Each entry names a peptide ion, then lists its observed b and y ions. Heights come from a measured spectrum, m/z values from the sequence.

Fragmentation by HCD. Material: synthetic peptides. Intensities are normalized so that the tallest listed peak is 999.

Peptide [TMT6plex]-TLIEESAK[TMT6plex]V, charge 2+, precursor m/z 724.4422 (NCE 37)
331.218  999 [b1] / 444.302  979 [b2] / 475.344  400 [y2] / 546.381  240 [y3] / 557.386  559 [b3] / 633.413  480 [y4] / 665.903  390 [b8++] / 686.429  460 [b4] / 762.456  330 [y5] / 815.471  310 [b5] /
891.498  430 [y6] / 902.503  180 [b6] / 973.540  130 [b7] / 1004.583  290 [y7] / 1117.667  210 [y8]

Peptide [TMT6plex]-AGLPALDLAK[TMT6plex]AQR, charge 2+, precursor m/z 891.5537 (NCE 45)
175.119  360 [y1] / 301.207  410 [b1] / 303.178  50 [y2] / 358.229  999 [b2] / 374.215  70 [y3] / 458.301  30 [y6++] / 471.313  320 [b3] / 568.366  20 [b4] / 639.403  100 [b5] / 731.473  30 [y4] /
741.454  50 [y12++] / 752.487  50 [b6] / 802.510  50 [y5] / 867.514  100 [b7] / 915.594  310 [y6] / 980.598  20 [b8] / 1030.621  30 [y7] / 1051.635  20 [b9] / 1311.795  70 [y10]

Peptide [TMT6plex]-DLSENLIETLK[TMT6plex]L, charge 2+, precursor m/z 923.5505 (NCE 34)
345.197  999 [b1] / 458.281  420 [b2] / 489.360  589 [y2] / 545.313  270 [b3] / 602.444  230 [y3] / 674.356  330 [b4] / 703.492  340 [y4] / 788.399  490 [b5] / 832.534  350 [y5] / 858.003  440 [b11++] /
901.483  490 [b6] / 945.618  220 [y6] / 1014.567  250 [b7] / 1058.702  80 [y7] / 1143.609  180 [b8] / 1172.745  80 [y8] / 1244.657  90 [b9] / 1301.788  40 [y9] / 1357.741  60 [b10] / 1388.820  80 [y10] /
1501.904  60 [y11]

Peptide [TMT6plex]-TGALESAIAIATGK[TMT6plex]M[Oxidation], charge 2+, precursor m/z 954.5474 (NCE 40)
166.053  20 [y1] / 331.218  390 [b1] / 388.239  410 [b2] / 459.276  999 [b3] / 523.311  20 [y2] / 572.361  599 [b4] / 580.333  40 [y3] / 681.380  60 [y4] / 701.403  679 [b5] / 752.417  60 [y5] /
788.435  579 [b6] / 789.442  130 [y14++] / 859.472  819 [b7] / 865.501  10 [y6] / 872.024  70 [b14++] / 936.539  20 [y7] / 972.556  599 [b8] / 1043.593  599 [b9] / 1156.677  240 [b10] / 1227.715  110 [b11] /
1328.762  30 [b12] / 1385.784  30 [b13]